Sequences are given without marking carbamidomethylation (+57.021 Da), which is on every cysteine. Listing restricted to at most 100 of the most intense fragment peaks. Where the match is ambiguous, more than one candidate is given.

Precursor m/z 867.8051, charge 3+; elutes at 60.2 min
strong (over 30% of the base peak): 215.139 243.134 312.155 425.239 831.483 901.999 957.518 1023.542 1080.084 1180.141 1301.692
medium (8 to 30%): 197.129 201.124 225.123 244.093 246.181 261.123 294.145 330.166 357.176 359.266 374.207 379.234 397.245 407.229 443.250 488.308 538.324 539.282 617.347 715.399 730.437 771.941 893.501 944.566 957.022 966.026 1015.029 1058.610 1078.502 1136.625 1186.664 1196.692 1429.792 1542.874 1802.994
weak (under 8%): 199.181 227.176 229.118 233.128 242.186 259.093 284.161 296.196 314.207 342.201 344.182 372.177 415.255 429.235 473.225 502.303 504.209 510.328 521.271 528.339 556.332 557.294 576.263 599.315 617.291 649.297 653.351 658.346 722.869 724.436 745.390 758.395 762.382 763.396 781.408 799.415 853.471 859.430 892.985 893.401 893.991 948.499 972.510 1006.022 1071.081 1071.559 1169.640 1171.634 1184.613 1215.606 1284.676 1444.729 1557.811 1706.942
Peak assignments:
901.999	y15 2+
215.139	a2
957.518	y16-NH3 2+
425.239	b4-H2O
1023.542	y17 2+
312.155	b3-H2O
1080.084	y18 2+
1180.141	y20 2+
831.483	y7
243.134	b2
1301.692	y11
1429.792	y12
715.399	y12 2+
330.166	b3
201.124	int(LS)
261.123	int(PY)
957.022	y16-H2O 2+
617.347	y5
1058.610	y9
225.123	b2-H2O
246.181	y2
538.324	b5-H2O
443.250	b4
1186.664	y10
944.566	y8
1136.625	y19 2+
730.437	y6
374.207	int(PYI)
966.026	y16 2+
488.308	y4
1802.994	y15
244.093	int(DQ)
1015.029	y17-NH3 2+
357.176	int(LDQ)
359.266	y3
771.941	y13 2+
1542.874	y13
314.207	int(LSL)
1169.640	y10-NH3
233.128	int(PY-CO)
415.255	a4
429.235	int(SLLD)
502.303	int(PYIK)
853.471	y14 2+
473.225	int(TIEE)
296.196	int(LSL-H2O)
504.209	int(DQPY)
1284.676	y11-NH3
372.177	int(IEE)
763.396	b13-H2O 2+
229.118	int(LD)
227.176	int(LL)
892.985	y15-H2O 2+
781.408	b7-H2O
556.332	b5
799.415	b7
653.351	b6-H2O
528.339	a5
242.186	int(IK)
344.182	int(TIE)
1171.634	y20-NH3 2+
199.181	int(LL-CO)
745.390	int(PYIKDQ)
259.093	int(EE)
342.201	int(LLD)
1071.081	y18-H2O 2+
Peptide call: ELSLLDQPYIKDQNLTIEELVK (firm, 99%)
PTMs: none
Protein match: Elongation factor Ts (tsf, P74070)
Organism: Synechocystis sp.
Residues the ladder does not order: E1-L2, V21-K22

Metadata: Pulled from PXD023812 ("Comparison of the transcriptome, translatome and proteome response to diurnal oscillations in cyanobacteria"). Sample source (organism): Synechocystis sp. PCC 6803 substr. GT-I. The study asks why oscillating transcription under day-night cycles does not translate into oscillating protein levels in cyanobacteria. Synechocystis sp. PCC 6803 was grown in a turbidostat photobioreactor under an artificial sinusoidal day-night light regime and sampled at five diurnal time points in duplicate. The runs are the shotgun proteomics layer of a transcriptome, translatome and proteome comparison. Digestion was done with trypsin. Spectra from Q Exactive HF, fragmentation method HCD.